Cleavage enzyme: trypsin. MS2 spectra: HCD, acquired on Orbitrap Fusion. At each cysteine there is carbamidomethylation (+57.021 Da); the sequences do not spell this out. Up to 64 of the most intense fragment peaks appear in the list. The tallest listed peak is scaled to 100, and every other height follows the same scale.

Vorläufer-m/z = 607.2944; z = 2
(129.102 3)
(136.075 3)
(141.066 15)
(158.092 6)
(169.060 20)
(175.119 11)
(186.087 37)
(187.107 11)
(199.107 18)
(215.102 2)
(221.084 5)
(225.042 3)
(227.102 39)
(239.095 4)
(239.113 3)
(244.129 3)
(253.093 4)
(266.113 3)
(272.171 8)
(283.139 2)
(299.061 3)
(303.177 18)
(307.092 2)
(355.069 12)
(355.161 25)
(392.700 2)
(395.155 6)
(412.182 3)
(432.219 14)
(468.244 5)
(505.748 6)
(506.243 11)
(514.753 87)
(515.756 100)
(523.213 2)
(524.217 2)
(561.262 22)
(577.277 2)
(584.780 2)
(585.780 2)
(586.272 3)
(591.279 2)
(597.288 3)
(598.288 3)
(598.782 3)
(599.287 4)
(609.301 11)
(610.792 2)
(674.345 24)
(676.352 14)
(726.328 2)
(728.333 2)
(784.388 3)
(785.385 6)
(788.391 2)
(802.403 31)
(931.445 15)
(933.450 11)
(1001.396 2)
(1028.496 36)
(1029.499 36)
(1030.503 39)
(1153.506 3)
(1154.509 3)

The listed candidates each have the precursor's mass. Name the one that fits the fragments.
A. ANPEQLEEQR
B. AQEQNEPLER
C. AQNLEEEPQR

Result: A, ANPEQLEEQR.

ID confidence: near certain
Ions assigned:
mz,ion
175.119,y1 +R
303.177,y2 +Q
432.219,y3 +E
561.262,y4 +E
674.345,y5 +L
802.403,y6 +Q
931.445,y7 +E
1028.496,y8 +P
514.753,y8²⁺
186.087,b2 +AN
283.139,b3 +P
412.182,b4 +E
784.388,y6-H2O
785.385,y6-NH3
392.700,y6-H2O²⁺
505.748,y8-H2O²⁺
506.243,y8-NH3²⁺
169.060,b2-NH3
266.113,b3-NH3
395.155,b4-NH3
523.213,b5-NH3
158.092,a2
598.288,precursor-H2O²⁺
598.782,precursor-NH3²⁺
199.107,int(PE-CO)
227.102,int(PE)
355.161,int(PEQ)
468.244,int(PEQL)
597.288,int(PEQLE)
726.328,int(PEQLEE)
599.287,precursor-NH3²⁺ isotope
1029.499,y8 isotope
1030.503,y8 2nd isotope